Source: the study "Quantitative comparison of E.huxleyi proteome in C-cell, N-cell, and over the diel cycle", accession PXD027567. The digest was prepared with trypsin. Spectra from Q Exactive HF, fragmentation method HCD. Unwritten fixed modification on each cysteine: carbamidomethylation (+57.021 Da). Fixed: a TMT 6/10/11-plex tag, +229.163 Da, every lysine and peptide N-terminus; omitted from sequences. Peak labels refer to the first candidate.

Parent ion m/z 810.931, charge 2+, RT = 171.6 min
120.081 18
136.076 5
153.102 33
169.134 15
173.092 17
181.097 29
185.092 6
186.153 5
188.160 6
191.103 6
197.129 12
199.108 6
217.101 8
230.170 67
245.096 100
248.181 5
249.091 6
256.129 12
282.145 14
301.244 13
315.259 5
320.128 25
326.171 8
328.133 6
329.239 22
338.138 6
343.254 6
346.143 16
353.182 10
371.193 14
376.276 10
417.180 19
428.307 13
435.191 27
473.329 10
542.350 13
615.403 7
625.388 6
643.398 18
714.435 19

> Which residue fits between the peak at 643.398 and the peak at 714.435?
The spacing comes out at 71.037. That corresponds to alanine (A), residue mass 71.037.

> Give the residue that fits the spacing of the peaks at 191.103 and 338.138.
The match is methionine (M) with oxidation: gap 147.035, residue mass 147.035.

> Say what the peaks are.
191.103,y2 +TA
338.138,y3 +M[Oxidation]
435.191,y4 +P
329.239,b1 +V
428.307,b2 +V
542.350,b3 +N
643.398,b4 +T
714.435,b5 +A
173.092,y2-18
320.128,y3-18
371.193,y4-64
417.180,y4-18
625.388,b4-18
301.244,a1
615.403,a4
326.171,internal PVE
328.133,internal PM[Oxidation]T-18
346.143,internal PM[Oxidation]T
120.081,imm F
230.170,cleaved tag

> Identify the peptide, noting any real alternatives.
VVNTAPVEFPM[Oxidation]TA
Conf.: near certain, 98%

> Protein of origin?
Uncharacterized protein (EHUX00137_LOCUS40204, A0A7S3X1S9), residues 258 to 270 (other genes whose proteins hold it: 8).

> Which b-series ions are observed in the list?
b1, b2, b3, b4 and b5.

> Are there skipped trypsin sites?
It has none.

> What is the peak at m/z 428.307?
Assignment for m/z 428.307: b2, i.e. the first 2 residues (VV), charge 1+.